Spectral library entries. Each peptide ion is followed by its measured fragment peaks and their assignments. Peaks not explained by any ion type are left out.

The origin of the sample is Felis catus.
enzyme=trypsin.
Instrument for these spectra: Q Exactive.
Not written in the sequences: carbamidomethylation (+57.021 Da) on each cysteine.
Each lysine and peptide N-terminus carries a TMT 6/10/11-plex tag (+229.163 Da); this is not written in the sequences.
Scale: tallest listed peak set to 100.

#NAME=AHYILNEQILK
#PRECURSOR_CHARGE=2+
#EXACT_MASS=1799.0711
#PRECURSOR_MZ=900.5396
m/z (Th) & Relative intensity & Ion \\
101.07 & 7 & Q immonium \\
110.07 & 20 & H immonium \\
136.08 & 29 & Y immonium \\
226.08 & 4 & internal NE-H2O \\
230.17 & 100 & whole tag \\
244.09 & 3 & internal NE \\
273.13 & 7 & internal HY-CO \\
273.21 & 13 & a1 \\
301.13 & 7 & internal HY \\
301.21 & 36 & b1 \\
358.26 & 4 & y1-H2O \\
376.27 & 59 & y1 \\
410.27 & 11 & a2 \\
438.27 & 39 & b2 \\
489.36 & 19 & y2 \\
573.33 & 11 & a3 \\
601.33 & 34 & b3 \\
602.44 & 9 & y3 \\
714.41 & 21 & b4 \\
730.50 & 6 & y4 \\
827.49 & 8 & b5 \\
941.54 & 3 & b6 \\
973.58 & 8 & y6 \\
1070.57 & 3 & b7 \\
1086.66 & 14 & y7 \\
1198.61 & 4 & b8 \\
1199.74 & 7 & y8 \\
1311.71 & 4 & b9 \\
1362.79 & 4 & y9 \\
1424.79 & 4 & b10 \\
1499.85 & 3 & y10 \\
Posterior probability: 99%